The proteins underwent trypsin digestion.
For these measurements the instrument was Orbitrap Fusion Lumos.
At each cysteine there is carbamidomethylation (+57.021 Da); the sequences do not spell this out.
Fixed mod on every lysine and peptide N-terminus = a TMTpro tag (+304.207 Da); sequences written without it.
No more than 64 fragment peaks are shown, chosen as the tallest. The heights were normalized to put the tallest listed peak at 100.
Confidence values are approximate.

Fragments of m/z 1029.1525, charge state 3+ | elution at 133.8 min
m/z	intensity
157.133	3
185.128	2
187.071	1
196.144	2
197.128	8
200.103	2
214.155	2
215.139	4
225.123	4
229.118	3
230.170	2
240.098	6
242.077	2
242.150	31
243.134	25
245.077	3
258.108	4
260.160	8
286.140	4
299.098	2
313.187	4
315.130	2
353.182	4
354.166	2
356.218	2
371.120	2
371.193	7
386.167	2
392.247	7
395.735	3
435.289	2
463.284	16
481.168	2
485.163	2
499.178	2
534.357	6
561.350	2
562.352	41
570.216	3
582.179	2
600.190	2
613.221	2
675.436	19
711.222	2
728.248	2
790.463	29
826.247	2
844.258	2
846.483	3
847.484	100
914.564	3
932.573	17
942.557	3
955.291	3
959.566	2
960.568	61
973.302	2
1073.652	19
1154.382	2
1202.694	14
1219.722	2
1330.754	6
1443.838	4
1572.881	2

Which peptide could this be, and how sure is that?
SAVLDGILEQLEDEDNS(ph)DGEQALQL [0.99]

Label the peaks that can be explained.
  260.160 y2+
  392.247 b1+
  463.284 b2+
  562.352 b3+
  675.436 b4+
  790.463 b5+
  847.484 b6+
  960.568 b7+
  1073.652 b8+
  1202.694 b9+
  1330.754 b10+
  1443.838 b11+
  1572.881 b12+
  242.150 y2-H2O+
  243.134 y2-NH3+
  356.218 y3-NH3+
  942.557 b7-H2O+
  435.289 a2+
  534.357 a3+
  932.573 a7+
  157.133 int. AL-CO
  185.128 int. AL
  187.071 int. GE
  200.103 int. QA
  229.118 int. LD
  240.098 int. EQ-H2O
  245.077 int. ED
  258.108 int. EQ
  286.140 int. LDG
  313.187 int. QAL
  315.130 int. GEQ
  353.182 int. LEQ-H2O
  371.193 int. LEQ
  386.167 int. GEQA

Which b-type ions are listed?
b1, b2, b3, b4, b5, b6, b7, b8, b9, b10, b11 and b12.

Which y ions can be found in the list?
y2.

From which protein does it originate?
Probable RNA-binding protein 19 (Rbm19, Q8R3C6), residues 928 to 952.